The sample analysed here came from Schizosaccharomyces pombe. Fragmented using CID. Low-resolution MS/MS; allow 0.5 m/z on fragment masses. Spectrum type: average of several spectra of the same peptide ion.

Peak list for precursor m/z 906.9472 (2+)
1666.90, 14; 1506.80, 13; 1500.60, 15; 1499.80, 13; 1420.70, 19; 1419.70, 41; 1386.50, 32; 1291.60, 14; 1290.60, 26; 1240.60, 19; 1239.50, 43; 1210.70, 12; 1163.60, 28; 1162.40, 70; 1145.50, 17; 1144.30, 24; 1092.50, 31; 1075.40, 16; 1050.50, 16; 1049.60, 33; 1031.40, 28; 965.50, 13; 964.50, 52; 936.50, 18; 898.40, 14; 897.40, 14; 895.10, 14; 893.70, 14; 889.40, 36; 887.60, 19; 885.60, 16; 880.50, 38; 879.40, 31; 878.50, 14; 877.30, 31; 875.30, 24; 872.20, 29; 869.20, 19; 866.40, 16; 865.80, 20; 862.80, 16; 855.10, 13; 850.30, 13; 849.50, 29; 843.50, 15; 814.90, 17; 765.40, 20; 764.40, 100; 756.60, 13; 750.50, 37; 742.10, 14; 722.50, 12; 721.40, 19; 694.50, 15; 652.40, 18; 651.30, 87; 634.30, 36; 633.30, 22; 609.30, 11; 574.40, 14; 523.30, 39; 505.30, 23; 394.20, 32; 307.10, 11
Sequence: ALELFM(+15.99)QSIIQESC(+57.02)K (high, 99%)
Mods: oxidation on M6 and carbamidomethylation on C14 | Formula: C78H129N19O26S2 | Share of listed intensity explained: 67% | Source protein: Transcription regulator complex subunit bur6 (bur6, Q10315) | Location: 53-67 | Taxon: Schizosaccharomyces pombe | Stretches of unproven order: A1-L2
Peak assignments: 307.10 y(2), 394.20 y(3), 505.30 y(4)-H2O, 523.30 y(4), 574.40 b(5), 633.30 y(5)-H2O, 634.30 y(5)-NH3, 651.30 y(5), 652.40 y(5) iso1, 721.40 b(6), 750.50 y(12) 2+, 764.40 y(6), 765.40 y(6) iso1, 814.90 y(13) 2+, 849.50 b(7), 877.30 y(7), 936.50 b(8), 964.50 y(8), 965.50 y(8) iso1, 1031.40 b(9)-H2O, 1049.60 b(9), 1050.50 b(9) iso1, 1092.50 y(9), 1162.40 b(10), 1163.60 b(10) iso1, 1239.50 y(10), 1240.60 y(10) iso1, 1290.60 b(11), 1291.60 b(11) iso1, 1386.50 y(11), 1419.70 b(12), 1420.70 b(12) iso1, 1499.80 y(12), 1506.80 b(13), 1666.90 b(14)